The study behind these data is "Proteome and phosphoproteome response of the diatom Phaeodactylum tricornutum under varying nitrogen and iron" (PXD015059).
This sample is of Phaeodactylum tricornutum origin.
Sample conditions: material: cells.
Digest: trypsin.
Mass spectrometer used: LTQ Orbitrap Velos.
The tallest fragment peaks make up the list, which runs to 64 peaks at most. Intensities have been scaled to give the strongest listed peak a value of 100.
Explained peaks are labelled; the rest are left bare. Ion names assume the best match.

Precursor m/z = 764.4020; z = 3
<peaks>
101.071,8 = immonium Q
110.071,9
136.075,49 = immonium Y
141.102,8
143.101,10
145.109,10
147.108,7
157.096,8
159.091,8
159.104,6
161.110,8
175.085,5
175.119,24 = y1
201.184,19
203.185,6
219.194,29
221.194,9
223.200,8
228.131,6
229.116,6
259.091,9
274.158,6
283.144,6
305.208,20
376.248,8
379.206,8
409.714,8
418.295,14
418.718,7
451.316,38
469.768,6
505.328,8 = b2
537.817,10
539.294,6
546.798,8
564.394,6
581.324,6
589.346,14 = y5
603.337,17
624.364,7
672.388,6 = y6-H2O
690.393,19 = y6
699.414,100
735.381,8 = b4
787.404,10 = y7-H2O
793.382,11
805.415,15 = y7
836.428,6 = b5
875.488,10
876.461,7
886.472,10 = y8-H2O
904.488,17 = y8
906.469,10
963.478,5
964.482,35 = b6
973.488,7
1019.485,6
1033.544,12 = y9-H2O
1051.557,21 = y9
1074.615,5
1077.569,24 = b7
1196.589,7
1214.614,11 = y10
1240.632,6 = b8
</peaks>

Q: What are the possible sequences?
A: [+304.2054]-TVDDTQLYFVDTPGFLR (0.99)

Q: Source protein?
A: G domain-containing protein (PTTT1_LOCUS27538, A0A8J9SY06), residues 89 to 105.

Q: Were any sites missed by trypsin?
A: Zero missed sites.

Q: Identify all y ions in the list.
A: y1, y5, y6, y7, y8, y9 and y10.

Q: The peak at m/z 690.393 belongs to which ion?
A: The peak at m/z 690.393 belongs to y6, i.e. the last 6 residues (TPGFLR), charge 1+.